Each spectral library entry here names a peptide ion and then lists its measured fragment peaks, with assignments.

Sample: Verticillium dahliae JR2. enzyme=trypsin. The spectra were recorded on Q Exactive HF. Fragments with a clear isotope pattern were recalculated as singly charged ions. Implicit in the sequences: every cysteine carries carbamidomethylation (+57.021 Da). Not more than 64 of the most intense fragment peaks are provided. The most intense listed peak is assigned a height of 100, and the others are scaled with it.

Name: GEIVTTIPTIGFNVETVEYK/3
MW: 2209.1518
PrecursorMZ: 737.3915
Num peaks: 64
159.077 22 a2
171.113 20 IG internal
177.103 8
181.098 26 PT-18 internal
183.113 7 VT-18 internal
185.092 11 TT-18 internal
185.165 11 IV-28 internal
186.124 9
187.072 46 b2
187.143 11 TI-28 internal
199.108 28 PT internal
201.124 12 VT internal
203.103 6 TT internal
213.159 10 IV internal
215.139 7 TI internal
262.118 8 FN internal
266.149 13
272.160 17 a3
284.161 25
294.181 17 TIP-18 internal
298.177 12
300.156 82 b3
310.176 41 y2
312.191 6 TIP internal
319.140 7 GFN internal
330.167 9 VET internal
369.214 9 PTIG internal
371.229 10 a4
379.234 7
383.192 10
389.171 7
397.243 11
399.224 18 b4
401.205 7
421.207 19 y3-18
439.220 24 y3
466.230 8
484.239 6
488.288 7
489.301 7
496.275 13
538.288 18 y4
565.296 16
583.309 17 b6-18
597.330 9
601.318 6 b6
630.325 9 PTIGFN internal
639.337 39 y5
678.388 14
696.393 17 b7-18
729.384 12
750.370 10 y6-18
768.379 61 y6
867.446 32 y7
941.483 6
981.489 48 y8
1128.560 23 y9
1168.553 10 y10-17
1185.578 100 y10
1298.675 16 y11
1299.661 12
1399.704 16 y12
1478.748 9 y13-18
1496.765 86 y13
Estimated probability: 99%

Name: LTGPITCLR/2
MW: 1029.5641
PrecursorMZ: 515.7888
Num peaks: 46
72.081 17
84.082 3
86.097 20 L/I immonium
86.103 1
110.072 2
120.081 3
129.102 10
130.087 1
136.076 12
142.123 1
143.118 13
147.113 3
155.081 2 GP internal
158.093 1 y1-17
159.113 5
171.113 3
175.119 11 y1
183.149 1
187.108 4
187.145 5 a2
197.128 1 b2-18
204.134 6
215.139 3 b2
223.103 2
227.102 2
229.119 3
235.109 1
242.150 3
271.177 5 y2-17
288.203 100 y2
317.220 3
380.215 3 y6(2+)
418.229 1
424.267 3
495.335 1
499.288 1
523.336 9
549.281 8 y4
594.409 2
622.403 3
644.326 7
662.373 1 y5
675.384 1
816.443 8 y7
844.475 2
931.505 3
Estimated probability: 99%

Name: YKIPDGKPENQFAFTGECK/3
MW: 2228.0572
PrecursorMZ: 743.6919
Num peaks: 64
175.119 2
185.092 3 PD-28 internal
186.124 12 GK internal
197.166 3
213.087 7 PD internal
224.175 3
227.103 3 PE internal
241.155 5
247.144 7
270.109 9 PDG internal
270.181 32
275.139 6 b2-17
283.142 14
289.133 2 y2-18
292.166 58 b2
301.151 4 DGK internal
307.143 20 y2
311.136 10
380.193 13
387.239 11 b3-18
388.225 4 b3-17
398.204 25 PDGK internal
405.250 60 b3
418.175 2 y3-18
493.206 11 y4
511.287 7
594.256 12 y5
624.296 3 PDGKPE internal
649.266 3
734.794 4
737.381 3
738.346 2
741.324 15 y6
778.358 2 y13(2+)
799.361 2
812.361 16 y7
834.354 10
866.400 3
919.436 2
959.431 9 y8
970.950 2
981.417 9
990.484 3
1013.455 2
1084.501 3
1087.479 3 y9
1103.547 2
1175.537 3
1176.515 2
1201.529 7 y10
1202.510 2
1231.575 3
1330.543 3
1410.589 3 y12-17
1427.626 79 y12
1430.612 2
1518.660 2
1612.741 22 y14
1727.760 4 y15
1745.797 4
1806.801 16 y16-18
1824.823 100 y16
1919.869 8
1937.907 23 y17
Estimated probability: 99%

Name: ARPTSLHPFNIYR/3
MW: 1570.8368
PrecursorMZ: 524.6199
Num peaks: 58
110.072 54 H immonium
120.081 5 F immonium
129.103 8
136.076 6 Y immonium
141.102 3
147.113 1
158.092 1 y1-17
159.092 5
169.134 2
173.128 5
175.119 10 y1
197.129 1
199.108 3 PT internal
206.093 1
211.120 10 b2-17
217.134 13 PF-28 internal
228.144 5 b2
235.119 1 HP internal
245.129 6 PF internal
249.123 1
272.174 1
288.203 4
321.156 3 y2-17
338.182 5 y2
359.172 7 PFN internal
449.582 1
451.264 3 y3
464.741 3
472.257 2 PFNI internal
473.748 1 y7(2+)
482.308 4
508.287 1
513.278 9 b5
548.283 2 y4-17
565.310 27 y4
568.775 1
569.287 1
576.272 1
582.359 1
598.368 27 a6
617.837 1 b11(2+)
626.363 49 b6
673.863 1
712.380 28 y5
719.428 3
721.829 3
735.425 28 a7
763.421 38 b7
774.407 1
791.439 1
792.409 2 y6-17
809.431 100 y6
946.489 2 y7
1121.586 5 b10
1273.603 5
1459.677 4
1567.482 1
1571.852 7 precursor
Estimated probability: 99%